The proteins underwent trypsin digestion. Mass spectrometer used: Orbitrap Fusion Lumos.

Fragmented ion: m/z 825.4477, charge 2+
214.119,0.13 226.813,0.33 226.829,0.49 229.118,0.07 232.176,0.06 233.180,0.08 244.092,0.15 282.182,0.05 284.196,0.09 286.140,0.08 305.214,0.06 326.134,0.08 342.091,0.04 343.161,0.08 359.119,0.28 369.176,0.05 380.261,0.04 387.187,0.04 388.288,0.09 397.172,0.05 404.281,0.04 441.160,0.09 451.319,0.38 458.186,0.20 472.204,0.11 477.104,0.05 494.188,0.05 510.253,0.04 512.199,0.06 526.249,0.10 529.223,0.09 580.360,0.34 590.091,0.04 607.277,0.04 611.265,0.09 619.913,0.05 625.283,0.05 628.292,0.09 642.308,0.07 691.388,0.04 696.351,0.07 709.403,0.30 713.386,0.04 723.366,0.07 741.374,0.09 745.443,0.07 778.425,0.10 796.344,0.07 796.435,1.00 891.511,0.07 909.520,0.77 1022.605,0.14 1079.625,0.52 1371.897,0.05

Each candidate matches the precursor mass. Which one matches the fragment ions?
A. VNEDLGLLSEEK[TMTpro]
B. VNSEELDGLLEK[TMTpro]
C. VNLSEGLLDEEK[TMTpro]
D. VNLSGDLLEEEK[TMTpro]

A
Matching b and y ions: 12 for A, 3 for B, 5 for C and 4 for D.

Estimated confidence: 0.99
Peak annotations:
796.435: y4
909.520: y5
1079.625: y7
451.319: y1
580.360: y2
709.403: y3
359.119: int(NED)
458.186: b4
244.092: int(NE)
1022.605: y6
214.119: b2
472.204: int(NEDL)
778.425: y4-H2O
741.374: b7
611.265: b6-NH3
628.292: b6
441.160: b4-NH3
284.196: int(LGL)
326.134: b3-NH3
343.161: b3
286.140: int(DLG)
891.511: y5-H2O
229.118: int(DL)
723.366: b7-H2O
305.214: tag ion
713.386: a7
691.388: y3-H2O